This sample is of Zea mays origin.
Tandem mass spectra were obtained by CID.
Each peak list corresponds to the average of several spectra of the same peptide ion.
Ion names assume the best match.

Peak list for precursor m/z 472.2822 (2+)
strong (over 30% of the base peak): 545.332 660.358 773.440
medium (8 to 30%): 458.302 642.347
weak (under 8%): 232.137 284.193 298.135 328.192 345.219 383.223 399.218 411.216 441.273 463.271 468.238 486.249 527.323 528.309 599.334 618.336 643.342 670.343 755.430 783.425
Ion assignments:
- 232.14: y2 +GR
- 345.22: y3 +L
- 458.30: y4 +L
- 545.33: y5 +S
- 660.36: y6 +D
- 773.44: y7 +L
- 284.19: b3 +GLL
- 399.22: b4 +D
- 486.25: b5 +S
- 599.33: b6 +L
- 328.19: y3-NH3
- 441.27: y4-NH3
- 527.32: y5-H2O
- 528.31: y5-NH3
- 642.35: y6-H2O
- 755.43: y7-H2O
- 468.24: b5-H2O
- 463.27: prec-H2O 2+
- 643.34: y6-H2O isotope
Matches: {"GLLDSLLGR": "near certain"}
Molecular formula: C41H74N12O13; Monoisotopic mass: 942.5498 Da; Bond coverage: 6 of 8; Residues the ladder does not order: G1-L2, G8-R9